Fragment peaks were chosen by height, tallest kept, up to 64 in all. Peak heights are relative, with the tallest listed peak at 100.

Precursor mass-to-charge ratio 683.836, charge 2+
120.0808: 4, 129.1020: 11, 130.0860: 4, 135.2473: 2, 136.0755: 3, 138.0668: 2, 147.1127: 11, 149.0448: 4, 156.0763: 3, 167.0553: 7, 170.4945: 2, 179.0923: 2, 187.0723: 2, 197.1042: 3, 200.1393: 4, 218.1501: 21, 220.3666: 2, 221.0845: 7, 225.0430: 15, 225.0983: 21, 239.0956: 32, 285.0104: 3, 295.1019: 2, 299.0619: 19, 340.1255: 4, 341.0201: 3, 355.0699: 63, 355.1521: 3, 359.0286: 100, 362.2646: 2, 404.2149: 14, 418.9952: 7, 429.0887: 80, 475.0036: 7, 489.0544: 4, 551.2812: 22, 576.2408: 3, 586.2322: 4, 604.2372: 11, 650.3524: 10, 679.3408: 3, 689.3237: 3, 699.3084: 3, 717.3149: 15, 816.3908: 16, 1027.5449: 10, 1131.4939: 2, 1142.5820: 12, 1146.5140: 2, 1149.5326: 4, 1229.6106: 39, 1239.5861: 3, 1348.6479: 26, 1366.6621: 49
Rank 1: HSDTYIVFGEAK
Est. probability: 99%
Alternatives: n/a
Mods: none; Calculated mass: 1365.6565 Da; Share of listed intensity explained: 42%; Bond coverage: 9 of 11; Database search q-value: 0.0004; Observed mass: 1365.657 Da; Specificity: one end was not made by the enzyme; Stretches of unproven order: T4-Y5, G9-E10
Explained peaks: 1366.6621 (precursor), 1229.6106 (y11), 551.2812 (y5), 225.0983 (b2), 218.1501 (y2), 816.3908 (b7), 717.3149 (b6), 404.2149 (y4), 1142.5820 (y10), 147.1127 (y1), 129.1020 (y1-H2O), 604.2372 (b5), 1027.5449 (y9), 650.3524 (y6), 1149.5326 (b10), 586.2322 (b5-H2O), 130.0860 (y1-NH3), 340.1255 (b3), 120.0808 (Imm-F), 200.1393 (y2-H2O), 576.2408 (a5), 197.1042 (a2), 699.3084 (b6-H2O), 689.3237 (a6), 136.0755 (Imm-Y)

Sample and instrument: Species listed for the study: Spodoptera frugiperda and Trichoplusia ni. Sample conditions: strain: High Five; material: cells; extract: tryptic peptides, high pH reversed-phase prefractionated; method: MaxQuant Andromeda peak list, HCD FTMS. Proteins were subjected to digestion with trypsin. The software merged each recognised isotope cluster into one peak at charge 1.